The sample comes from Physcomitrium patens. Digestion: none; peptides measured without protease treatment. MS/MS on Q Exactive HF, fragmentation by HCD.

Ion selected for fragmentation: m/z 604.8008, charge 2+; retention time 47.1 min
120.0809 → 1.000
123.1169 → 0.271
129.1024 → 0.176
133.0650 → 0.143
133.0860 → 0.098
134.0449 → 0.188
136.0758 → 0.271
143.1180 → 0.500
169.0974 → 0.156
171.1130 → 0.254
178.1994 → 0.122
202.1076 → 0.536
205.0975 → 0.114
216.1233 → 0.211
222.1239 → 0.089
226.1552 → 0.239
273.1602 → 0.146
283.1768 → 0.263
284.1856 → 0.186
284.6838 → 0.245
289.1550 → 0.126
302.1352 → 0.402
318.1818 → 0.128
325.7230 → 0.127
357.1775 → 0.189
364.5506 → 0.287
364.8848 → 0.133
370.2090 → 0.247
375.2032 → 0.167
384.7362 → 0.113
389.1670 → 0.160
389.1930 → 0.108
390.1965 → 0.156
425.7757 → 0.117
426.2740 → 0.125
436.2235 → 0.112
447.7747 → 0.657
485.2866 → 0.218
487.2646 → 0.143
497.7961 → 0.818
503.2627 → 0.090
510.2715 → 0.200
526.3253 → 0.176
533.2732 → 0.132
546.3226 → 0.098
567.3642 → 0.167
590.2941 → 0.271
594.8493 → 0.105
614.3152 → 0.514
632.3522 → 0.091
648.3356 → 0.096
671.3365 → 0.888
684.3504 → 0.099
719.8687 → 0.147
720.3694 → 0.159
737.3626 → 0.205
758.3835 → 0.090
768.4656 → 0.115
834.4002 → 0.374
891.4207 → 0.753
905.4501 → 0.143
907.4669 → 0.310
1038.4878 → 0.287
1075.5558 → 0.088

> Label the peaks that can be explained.
y1 +D = 134.04, y3 +PA = 302.14, y4 +S = 389.17, y6 +PK = 614.32, y7 +G = 671.34, y8 +Y = 834.40, y9 +G = 891.42, y10 +F = 1038.49, b2 +GL = 171.11, b3 +F = 318.18, b4 +G = 375.20, b9 = 907.47, b11 +PA = 1075.56, a2 = 143.12, int PA = 169.10, int FG = 205.10, int PK = 226.16, int GPK = 283.18, int GPKS = 370.21, imm. F = 120.08, imm. Y = 136.08

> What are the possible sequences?
GLFGYGPKSPAD
Reliability: 99%
Other candidates: none in contention

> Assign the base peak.
That peak, m/z 120.0809, is imm. F: the immonium ion of phenylalanine.

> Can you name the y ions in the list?
y1, y3, y4, y6, y7, y8, y9 and y10.

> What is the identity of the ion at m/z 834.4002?
Ion: y8. m/z: 834.4002. Corresponds to the last 8 residues (YGPKSPAD), charge 1+.

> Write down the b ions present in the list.
b2, b3, b4, b9 and b11.